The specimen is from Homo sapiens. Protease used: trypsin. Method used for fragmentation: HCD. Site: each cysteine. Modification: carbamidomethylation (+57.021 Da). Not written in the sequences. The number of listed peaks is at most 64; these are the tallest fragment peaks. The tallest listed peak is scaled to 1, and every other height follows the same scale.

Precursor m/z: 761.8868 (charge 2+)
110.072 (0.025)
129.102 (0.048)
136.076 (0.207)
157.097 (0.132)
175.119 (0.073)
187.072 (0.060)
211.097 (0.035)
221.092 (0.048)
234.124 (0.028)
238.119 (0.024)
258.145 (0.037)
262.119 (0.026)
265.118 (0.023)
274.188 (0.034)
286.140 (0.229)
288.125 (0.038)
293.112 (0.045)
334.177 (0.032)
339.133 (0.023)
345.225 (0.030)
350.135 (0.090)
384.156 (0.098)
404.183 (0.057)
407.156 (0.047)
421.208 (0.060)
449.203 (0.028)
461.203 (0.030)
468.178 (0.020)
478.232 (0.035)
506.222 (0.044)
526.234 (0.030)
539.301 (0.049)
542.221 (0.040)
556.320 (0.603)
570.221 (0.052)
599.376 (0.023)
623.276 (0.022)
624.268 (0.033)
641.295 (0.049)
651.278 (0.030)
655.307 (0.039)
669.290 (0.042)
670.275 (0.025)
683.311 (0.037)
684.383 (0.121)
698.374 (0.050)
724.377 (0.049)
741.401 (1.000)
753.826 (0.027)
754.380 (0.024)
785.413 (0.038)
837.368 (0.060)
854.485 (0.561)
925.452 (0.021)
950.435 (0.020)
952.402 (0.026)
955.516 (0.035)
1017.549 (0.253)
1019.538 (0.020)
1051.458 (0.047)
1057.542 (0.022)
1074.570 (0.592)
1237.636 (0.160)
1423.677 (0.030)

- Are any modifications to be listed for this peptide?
  No, nothing to report.

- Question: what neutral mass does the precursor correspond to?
  1521.759 Da, found by subtracting 1.00728 from the m/z and multiplying the difference by 2.

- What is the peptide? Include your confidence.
  VGEYGYLGQPNAVR (prob. 99%)

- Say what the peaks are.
  129.102 a2+
136.076 imm(Y)
157.097 b2+
175.119 y1+
187.072 int GE
221.092 int YG
258.145 a3+
265.118 int EY-CO
274.188 y2+
286.140 b3+
293.112 int EY
334.177 int GYL
345.225 y3+
350.135 int GEY
384.156 int YGY
407.156 int GEYG
421.208 a4+
449.203 b4+
478.232 a5+
506.222 b5+
556.320 y5+
641.295 a6+
651.278 b6-H2O+
669.290 b6+
684.383 y6+
724.377 y7-NH3+
741.401 y7+
854.485 y8+
950.435 b9-NH3+
1017.549 y9+
1057.542 y10-NH3+
1074.570 y10+
1237.636 y11+